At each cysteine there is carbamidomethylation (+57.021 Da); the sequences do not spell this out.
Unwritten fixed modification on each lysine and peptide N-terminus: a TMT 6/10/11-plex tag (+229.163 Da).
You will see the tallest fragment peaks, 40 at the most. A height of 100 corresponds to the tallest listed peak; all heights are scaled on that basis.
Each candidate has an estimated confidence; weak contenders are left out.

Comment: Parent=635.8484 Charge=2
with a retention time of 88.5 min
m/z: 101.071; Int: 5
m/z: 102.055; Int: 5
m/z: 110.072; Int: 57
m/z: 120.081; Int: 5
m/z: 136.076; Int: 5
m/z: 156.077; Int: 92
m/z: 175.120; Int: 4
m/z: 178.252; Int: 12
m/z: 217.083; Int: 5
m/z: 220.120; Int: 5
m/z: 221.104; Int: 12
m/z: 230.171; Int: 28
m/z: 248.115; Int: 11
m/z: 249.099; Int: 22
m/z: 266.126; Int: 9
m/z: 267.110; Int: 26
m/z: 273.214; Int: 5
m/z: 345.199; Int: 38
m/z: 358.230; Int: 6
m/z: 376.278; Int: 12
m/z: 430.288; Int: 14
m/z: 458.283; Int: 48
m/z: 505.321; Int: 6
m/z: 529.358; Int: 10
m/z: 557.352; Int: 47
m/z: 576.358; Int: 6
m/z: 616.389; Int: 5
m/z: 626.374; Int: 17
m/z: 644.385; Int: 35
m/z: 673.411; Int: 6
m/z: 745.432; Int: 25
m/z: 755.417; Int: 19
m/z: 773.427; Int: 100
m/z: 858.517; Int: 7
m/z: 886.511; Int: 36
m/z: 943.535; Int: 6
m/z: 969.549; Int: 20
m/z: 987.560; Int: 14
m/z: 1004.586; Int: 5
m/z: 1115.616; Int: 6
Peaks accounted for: b5 = 773.427 | y1 = 156.077 | imm(H) = 110.072 | b2 = 458.283 | b3 = 557.352 | b1 = 345.199 | b6 = 886.511 | b4 = 644.385 | intact tag = 230.171 | y2-NH3 = 267.110 | a5 = 745.432 | b7-H2O = 969.549 | b5-H2O = 755.417 | b4-H2O = 626.374 | b7 = 987.560 | a2 = 430.288 | a3 = 529.358 | y2-H2O = 266.126 | a6 = 858.517 | b8 = 1115.616 | imm(E) = 102.055 | imm(Q) = 101.071 | SE internal = 217.083 | a4 = 616.389
Interpretation: DLVSELTQH (99%)
Share of listed intensity explained: 84%
Bond coverage: 8 of 8
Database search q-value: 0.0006
Organism: Desulfitobacterium hafniense
Neutral mass: 1269.682 Da
Residues the ladder does not order: none

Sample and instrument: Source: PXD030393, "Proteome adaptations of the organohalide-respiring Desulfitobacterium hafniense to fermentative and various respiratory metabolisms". The sample analysed here came from Desulfitobacterium hafniense DCB-2. The sample: strain: DCB-2; material: cells; extract: OFF-Gel peptide fraction; fraction: 01. Digestion: trypsin. Instrument: Orbitrap Fusion Lumos, HCD.